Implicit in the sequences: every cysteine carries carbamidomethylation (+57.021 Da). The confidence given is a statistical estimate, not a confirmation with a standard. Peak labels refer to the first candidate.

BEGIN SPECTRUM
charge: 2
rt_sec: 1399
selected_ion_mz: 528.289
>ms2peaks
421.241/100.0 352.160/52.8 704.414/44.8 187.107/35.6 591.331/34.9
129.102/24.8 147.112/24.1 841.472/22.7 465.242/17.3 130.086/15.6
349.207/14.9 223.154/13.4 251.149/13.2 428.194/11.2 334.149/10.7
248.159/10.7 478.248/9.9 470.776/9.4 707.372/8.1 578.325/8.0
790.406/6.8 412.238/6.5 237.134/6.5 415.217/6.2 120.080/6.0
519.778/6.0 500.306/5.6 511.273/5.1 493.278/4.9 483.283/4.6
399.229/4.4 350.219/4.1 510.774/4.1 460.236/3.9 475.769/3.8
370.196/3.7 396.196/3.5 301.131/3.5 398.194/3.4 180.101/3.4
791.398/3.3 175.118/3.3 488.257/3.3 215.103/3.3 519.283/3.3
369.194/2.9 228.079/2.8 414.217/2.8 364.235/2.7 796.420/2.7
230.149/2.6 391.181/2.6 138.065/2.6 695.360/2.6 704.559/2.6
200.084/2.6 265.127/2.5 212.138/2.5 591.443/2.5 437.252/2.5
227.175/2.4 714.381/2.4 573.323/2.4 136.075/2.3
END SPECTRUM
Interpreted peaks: 129.102 (y1-H2O); 130.086 (y1-NH3); 147.112 (y1); 187.107 (a2); 215.103 (b2); 223.154 (HI-CO internal); 227.175 (IL internal); 230.149 (y2-H2O); 237.134 (VH internal); 248.159 (y2); 251.149 (HI internal); 334.149 (b3-H2O); 349.207 (y3); 350.219 (VHI internal); 352.160 (b3); 364.235 (HIL internal); 412.238 (y7-H2O²⁺); 421.241 (y7²⁺); 460.236 (y4-H2O); 465.242 (b4); 470.776 (y8²⁺); 478.248 (y4); 493.278 (HILE internal); 519.283 (precursor-H2O²⁺); 519.778 (precursor-NH3²⁺); 573.323 (y5-H2O); 578.325 (b5); 591.331 (y5); 704.414 (y6); 707.372 (b6); 790.406 (b7-H2O); 841.472 (y7)
Rank 1: DVHILETTK (confident)
PTMs: none | Chemical formula: C46H78N12O16 | Explained intensity: 82% | Bond coverage: 8 of 8 | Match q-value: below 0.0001 | Source protein: DNA mismatch repair proteins mutS family domain-containing protein (msh-2, Q9TXR4) | Position in protein: 509-517 | Protein's organism: Caenorhabditis elegans | Measured neutral mass: 1054.563 Da

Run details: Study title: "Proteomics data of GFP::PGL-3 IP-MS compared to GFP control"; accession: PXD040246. The analysed material came from Caenorhabditis elegans. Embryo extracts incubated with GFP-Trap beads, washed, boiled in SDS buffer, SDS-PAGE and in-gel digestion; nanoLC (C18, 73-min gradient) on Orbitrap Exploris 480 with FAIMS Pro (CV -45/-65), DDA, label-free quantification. Experimental condition: material: embryos; treatment: heat stress (26 °C); extract: GFP-Trap immunoprecipitation. Proteins were subjected to digestion with trypsin. Fragmentation was carried out by HCD, with Orbitrap Exploris 480 as the instrument.